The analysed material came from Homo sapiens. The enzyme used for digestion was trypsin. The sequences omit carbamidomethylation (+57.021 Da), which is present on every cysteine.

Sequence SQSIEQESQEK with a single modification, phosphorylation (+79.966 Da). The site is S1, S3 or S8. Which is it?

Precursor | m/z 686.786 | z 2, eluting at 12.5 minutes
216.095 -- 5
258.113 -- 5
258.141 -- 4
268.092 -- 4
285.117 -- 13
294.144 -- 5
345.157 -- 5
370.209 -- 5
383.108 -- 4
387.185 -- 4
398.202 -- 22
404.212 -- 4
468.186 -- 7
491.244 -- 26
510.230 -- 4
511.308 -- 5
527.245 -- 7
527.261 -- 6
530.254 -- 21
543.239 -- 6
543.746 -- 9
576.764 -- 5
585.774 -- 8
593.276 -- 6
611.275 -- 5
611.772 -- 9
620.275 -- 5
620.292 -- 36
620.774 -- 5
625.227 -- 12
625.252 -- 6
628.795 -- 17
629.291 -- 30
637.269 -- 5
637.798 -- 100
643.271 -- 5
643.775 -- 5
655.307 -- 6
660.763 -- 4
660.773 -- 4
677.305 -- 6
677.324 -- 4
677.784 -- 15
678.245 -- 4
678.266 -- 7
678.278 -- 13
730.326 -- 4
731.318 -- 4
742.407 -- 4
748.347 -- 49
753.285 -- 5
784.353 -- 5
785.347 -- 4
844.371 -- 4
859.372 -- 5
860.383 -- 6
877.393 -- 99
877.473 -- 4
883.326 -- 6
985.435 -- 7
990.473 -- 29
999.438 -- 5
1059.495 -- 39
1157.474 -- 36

With the modification at S3, the peptide reads SQS(+79.97)IEQESQEK. The ion evidence from b2 at 216.095, y10++ at 643.271 and y9 at 1157.474 matches a modified S3 and not a modification on S1. Take y5 at 620.292, y6 at 748.347 and y7 at 877.393: this evidence fits S3 and not S8.

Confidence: 99%
Fragment matches:
404.212,y3 +QEK
491.244,y4 +S
620.292,y5 +E
748.347,y6 +Q
877.393,y7 +E
990.473,y8 +I
1157.474,y9 +S(+79.97)
643.271,y10++ +Q
216.095,b2 +SQ
625.227,b5 +S(+79.97)IE
753.285,b6 +Q
258.141,y2-H2O
387.185,y3-NH3
730.326,y6-H2O
731.318,y6-NH3
859.372,y7-H2O
1059.495,y9-H3PO4
530.254,y9-H3PO4++
285.117,b3-H3PO4
398.202,b4-H3PO4
527.245,b5-H3PO4
655.307,b6-H3PO4
784.353,b7-H3PO4
999.438,b9-H3PO4
637.798,p-H3PO4++
677.784,p-H2O++
678.278,p-NH3++
643.775,y10++ 13C